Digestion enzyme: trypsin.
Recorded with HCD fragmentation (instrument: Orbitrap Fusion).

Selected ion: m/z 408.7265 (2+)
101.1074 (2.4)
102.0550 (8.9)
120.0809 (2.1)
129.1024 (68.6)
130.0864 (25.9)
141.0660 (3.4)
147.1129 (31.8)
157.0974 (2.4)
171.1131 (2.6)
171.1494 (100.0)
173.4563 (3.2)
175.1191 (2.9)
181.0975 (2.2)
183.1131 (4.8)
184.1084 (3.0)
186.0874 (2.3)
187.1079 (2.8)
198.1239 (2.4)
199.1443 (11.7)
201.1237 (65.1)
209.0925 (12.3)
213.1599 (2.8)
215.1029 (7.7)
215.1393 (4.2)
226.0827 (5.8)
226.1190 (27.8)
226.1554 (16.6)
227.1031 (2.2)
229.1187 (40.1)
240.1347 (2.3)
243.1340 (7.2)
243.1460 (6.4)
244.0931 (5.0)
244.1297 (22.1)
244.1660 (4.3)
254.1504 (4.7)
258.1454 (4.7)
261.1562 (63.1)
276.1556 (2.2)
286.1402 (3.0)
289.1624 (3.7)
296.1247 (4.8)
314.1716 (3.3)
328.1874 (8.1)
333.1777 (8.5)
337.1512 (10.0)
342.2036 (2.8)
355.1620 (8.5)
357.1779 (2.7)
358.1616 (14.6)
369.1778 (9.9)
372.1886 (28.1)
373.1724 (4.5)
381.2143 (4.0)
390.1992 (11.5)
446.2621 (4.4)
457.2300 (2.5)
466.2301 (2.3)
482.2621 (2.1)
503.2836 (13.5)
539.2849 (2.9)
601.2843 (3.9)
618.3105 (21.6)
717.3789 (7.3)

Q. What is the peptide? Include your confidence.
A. {"VVDLENK": "confident"}

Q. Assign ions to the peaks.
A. Imm-K at 101.1074, Imm-E at 102.0550, y1-H2O at 129.1024, y1-NH3 at 130.0864, y1 at 147.1129, a2 at 171.1494, int. VD-CO at 187.1079, b2 at 199.1443, int. DL-CO at 201.1237, int. VD at 215.1029, int. LE-CO at 215.1393, int. EN-H2O at 226.0827, int. DL at 229.1187, int. LE at 243.1340, y2-H2O at 243.1460, int. EN at 244.0931, y2-NH3 at 244.1297, y2 at 261.1562, b3 at 314.1716, int. VDL at 328.1874, int. LEN at 357.1779, int. DLE at 358.1616, y3-H2O at 372.1886, y3-NH3 at 373.1724, y3 at 390.1992, int. VDLE at 457.2300, y4 at 503.2836, y5-NH3 at 601.2843, y5 at 618.3105, y6 at 717.3789

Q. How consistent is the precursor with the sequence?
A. The computed m/z is 408.7267; the error is therefore -0.5 ppm.

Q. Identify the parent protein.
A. DNA-directed RNA polymerase subunit beta' (rpoC, Q8RHI7), residues 1221 to 1227.

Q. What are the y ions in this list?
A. y1, y2, y3, y4, y5 and y6.

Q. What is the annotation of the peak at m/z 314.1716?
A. What appears at m/z 314.1716 is b3, namely the first 3 residues (VVD), charge 1+.